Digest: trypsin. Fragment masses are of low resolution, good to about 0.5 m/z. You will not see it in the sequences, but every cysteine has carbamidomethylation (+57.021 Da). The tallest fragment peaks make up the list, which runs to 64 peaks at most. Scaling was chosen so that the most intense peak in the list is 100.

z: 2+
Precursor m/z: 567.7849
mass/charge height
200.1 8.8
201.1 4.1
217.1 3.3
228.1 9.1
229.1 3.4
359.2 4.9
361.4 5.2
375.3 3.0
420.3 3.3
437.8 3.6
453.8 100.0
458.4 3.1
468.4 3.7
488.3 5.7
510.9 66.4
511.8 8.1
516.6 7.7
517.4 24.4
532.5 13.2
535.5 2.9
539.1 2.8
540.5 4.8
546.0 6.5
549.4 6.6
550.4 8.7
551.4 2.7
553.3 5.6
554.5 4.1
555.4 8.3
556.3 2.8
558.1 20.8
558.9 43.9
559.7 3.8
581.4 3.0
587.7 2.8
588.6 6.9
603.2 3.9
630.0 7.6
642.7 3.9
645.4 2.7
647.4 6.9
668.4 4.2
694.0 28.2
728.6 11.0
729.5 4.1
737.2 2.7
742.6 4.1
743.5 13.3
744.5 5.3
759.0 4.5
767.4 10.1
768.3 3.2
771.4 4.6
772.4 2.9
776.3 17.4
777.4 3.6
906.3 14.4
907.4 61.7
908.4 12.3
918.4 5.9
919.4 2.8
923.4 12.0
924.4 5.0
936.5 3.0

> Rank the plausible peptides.
NIMEDPFIR
P(correct): 95%
Lower-ranked matches: none close

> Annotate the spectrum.
532.5,y4
647.4,y5
776.3,y6
907.4,y7
510.9,y8^2+
228.1,b2
359.2,b3
488.3,b4
603.2,b5
200.1,a2
558.9,p-H2O^2+
777.4,y6 M+1
908.4,y7 M+1

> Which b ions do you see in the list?
b2, b3, b4 and b5.